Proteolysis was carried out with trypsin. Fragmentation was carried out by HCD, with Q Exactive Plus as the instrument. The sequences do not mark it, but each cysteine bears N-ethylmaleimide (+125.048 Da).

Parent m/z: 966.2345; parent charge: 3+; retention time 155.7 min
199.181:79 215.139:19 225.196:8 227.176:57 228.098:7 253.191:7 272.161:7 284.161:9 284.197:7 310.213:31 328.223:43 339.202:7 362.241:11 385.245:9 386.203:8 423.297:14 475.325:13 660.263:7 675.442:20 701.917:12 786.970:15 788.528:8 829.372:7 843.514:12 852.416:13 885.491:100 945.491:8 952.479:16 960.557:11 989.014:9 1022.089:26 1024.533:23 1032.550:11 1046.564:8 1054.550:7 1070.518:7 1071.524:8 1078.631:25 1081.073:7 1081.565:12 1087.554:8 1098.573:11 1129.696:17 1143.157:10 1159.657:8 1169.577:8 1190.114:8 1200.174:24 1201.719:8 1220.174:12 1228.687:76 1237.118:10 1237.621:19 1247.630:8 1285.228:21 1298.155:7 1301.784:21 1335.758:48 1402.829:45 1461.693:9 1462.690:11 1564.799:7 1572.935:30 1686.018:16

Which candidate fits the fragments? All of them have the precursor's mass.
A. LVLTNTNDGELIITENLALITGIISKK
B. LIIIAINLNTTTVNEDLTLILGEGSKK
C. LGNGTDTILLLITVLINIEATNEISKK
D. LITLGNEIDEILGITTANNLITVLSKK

Final answer: D, LITLGNEIDEILGITTANNLITVLSKK. Matched ions (b and y): 2 for A, 3 for B, 2 for C and 22 for D.

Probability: 90%
What each peak is: a2 at 199.181, internal-IT at 215.139, b2 at 227.176, internal-TLG at 272.161, internal-ILG at 284.197, b3-H2O at 310.213, b3 at 328.223, y3 at 362.241, internal-ITLG at 385.245, internal-TLGN at 386.203, b4-H2O at 423.297, y4 at 475.325, y6 at 675.442, y13++ at 701.917, y15++ at 786.970, y7 at 788.528, y16++ at 843.514, precursor-NH3+++ at 960.557, y19++ at 1022.089, y20++ at 1078.631, b10 at 1098.573, y10 at 1129.696, y21++ at 1143.157, y22++ at 1200.174, y23-NH3++ at 1220.174, y23++ at 1228.687, y24++ at 1285.228, y12 at 1301.784, y25++ at 1335.758, y13 at 1402.829, y15 at 1572.935, y16 at 1686.018